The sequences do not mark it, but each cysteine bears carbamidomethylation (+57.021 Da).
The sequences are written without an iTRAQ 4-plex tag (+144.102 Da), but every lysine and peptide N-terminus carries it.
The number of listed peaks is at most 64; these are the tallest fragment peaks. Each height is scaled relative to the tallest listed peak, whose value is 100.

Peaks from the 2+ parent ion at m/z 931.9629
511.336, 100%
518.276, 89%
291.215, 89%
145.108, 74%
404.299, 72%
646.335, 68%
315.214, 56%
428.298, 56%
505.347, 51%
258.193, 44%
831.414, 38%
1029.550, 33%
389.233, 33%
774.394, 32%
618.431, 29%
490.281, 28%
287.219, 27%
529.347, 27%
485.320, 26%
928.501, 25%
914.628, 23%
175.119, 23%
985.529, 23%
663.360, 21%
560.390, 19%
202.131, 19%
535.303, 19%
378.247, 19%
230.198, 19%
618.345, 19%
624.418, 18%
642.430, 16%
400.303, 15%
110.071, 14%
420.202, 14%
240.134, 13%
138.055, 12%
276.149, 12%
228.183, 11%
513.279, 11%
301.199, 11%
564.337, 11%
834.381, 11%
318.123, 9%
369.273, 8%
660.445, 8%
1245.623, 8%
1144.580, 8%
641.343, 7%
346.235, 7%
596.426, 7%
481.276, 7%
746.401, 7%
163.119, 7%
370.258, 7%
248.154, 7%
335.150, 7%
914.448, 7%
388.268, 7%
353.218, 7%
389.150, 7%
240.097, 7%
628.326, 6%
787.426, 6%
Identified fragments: y(1) +R = 175.119, y(2) +C = 335.150, y(8) = 928.501, y(9) +T = 1029.550, y(10) +D = 1144.580, y(11) +T = 1245.623, b(1) +M = 276.149, b(3) +SG = 420.202, b(7) = 834.381, y(2)-NH3 = 318.123, a(1) = 248.154, tag ion = 145.108
Ranked matches:
- MSGPTTDTPAAIQICR, probability 90%
Elemental formula: C74[13C]3H131N22[15N]O26S2
Calculated mass: 1861.9148 Da
Matched intensity: 15%
Bonds covered: 8 of 15
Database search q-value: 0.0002
Residues the ladder does not order: S2-G3, P4-T5, P9-I14

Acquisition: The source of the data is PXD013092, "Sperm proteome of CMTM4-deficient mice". The analysed material came from Mus musculus. Sample conditions: material: sperm; itraq mix: Cmtm4 knockout and wild type. The digesting enzyme was trypsin. The spectra were recorded on Q Exactive.